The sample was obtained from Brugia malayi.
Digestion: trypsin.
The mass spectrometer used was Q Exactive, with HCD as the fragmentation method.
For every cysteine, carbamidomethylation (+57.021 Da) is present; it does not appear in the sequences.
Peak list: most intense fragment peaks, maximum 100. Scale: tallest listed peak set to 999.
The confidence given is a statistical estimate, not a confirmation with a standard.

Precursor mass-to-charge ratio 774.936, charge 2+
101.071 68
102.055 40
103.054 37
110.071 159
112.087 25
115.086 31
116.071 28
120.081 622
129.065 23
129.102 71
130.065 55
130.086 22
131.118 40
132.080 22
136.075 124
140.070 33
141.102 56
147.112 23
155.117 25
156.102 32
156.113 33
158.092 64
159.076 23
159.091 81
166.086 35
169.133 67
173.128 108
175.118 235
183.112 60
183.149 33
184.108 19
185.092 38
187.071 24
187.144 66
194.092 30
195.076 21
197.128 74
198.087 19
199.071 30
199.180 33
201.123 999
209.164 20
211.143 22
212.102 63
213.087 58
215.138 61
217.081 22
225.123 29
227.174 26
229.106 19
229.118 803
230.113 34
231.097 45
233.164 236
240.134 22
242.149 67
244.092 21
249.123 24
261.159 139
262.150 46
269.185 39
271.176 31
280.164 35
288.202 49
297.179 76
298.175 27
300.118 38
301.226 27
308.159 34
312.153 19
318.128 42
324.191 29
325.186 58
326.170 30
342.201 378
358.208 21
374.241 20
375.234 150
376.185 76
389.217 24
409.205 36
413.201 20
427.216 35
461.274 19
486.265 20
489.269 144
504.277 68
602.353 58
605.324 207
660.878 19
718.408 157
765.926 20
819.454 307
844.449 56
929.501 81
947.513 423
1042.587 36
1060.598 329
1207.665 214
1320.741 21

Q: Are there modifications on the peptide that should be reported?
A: Modifications to report: none.

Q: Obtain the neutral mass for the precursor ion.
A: Taking the proton mass 1.00728 off the m/z and then multiplying by 2 gives 1547.857 Da.

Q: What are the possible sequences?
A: DLLFLQTLTESIR, probability 0.99

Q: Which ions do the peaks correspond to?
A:
101.07,imm. Q
102.06,imm. E
112.09,imm. R-NH3
120.08,imm. F
158.09,y1-NH3
175.12,y1
187.14,int. TL-CO
197.13,int. TL-H2O
199.07,int. ES-H2O
199.18,int. LL-CO
201.12,a2
212.10,int. QT-H2O
213.09,int. TE-H2O
215.14,int. TL
217.08,int. ES
227.17,int. LL
229.12,b2
230.11,int. QT
231.10,int. TE
233.16,int. LF-CO
242.15,int. LQ
261.16,int. LF
271.18,y2-NH3
288.20,y2
300.12,int. TES-H2O
318.13,int. TES
324.19,b3-H2O
342.20,b3
358.21,y3-NH3
374.24,int. LLF
375.23,y3
389.22,int. FLQ
461.27,a4
486.27,y4-H2O
489.27,b4
504.28,y4
602.35,b5
605.32,y5
660.88,y11++
718.41,y6
765.93,precursor-H2O++
819.45,y7
929.50,y8-H2O
947.51,y8
1042.59,y9-H2O
1060.60,y9
1207.67,y10
1320.74,y11

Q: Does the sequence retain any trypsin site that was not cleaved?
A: Count: 0.

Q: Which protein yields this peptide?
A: Aminopeptidase ZK353.6 in chromosome III, putative (bma-lap-1, A0A0J9XW25), residues 188 to 200.

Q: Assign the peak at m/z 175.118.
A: At m/z 175.118: y1, corresponding to the last residue (R), charge 1+.